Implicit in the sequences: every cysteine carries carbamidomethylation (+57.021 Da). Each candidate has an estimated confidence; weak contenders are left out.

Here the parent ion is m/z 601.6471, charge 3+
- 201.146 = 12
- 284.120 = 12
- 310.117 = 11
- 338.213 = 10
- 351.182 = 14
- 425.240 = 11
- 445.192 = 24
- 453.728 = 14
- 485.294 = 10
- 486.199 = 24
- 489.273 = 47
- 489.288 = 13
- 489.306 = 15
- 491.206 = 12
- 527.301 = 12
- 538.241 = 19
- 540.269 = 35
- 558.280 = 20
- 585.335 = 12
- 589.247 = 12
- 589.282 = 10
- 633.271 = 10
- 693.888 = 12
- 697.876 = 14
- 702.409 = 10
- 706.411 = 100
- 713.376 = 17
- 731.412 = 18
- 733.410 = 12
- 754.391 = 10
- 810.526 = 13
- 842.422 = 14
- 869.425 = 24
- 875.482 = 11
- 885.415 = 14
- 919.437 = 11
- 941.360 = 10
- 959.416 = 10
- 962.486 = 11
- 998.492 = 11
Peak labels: 706.411 y6; 445.192 b4; 558.280 b5 +L; 754.391 b7 +PV; 869.425 b8 +D; 540.269 b5-H2O; 425.240 internal LPVD
Possible sequences:
- IN(deam)SELPVDEVFAIVEK (weak, 55%)
- something unlisted (weak, 45%)

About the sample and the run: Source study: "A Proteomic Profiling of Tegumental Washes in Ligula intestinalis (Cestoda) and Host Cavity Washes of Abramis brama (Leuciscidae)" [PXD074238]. Sample details: extract: PBS wash with protease inhibitors. Protein cleavage by trypsin. Mass spectrometer: timsTOF Pro.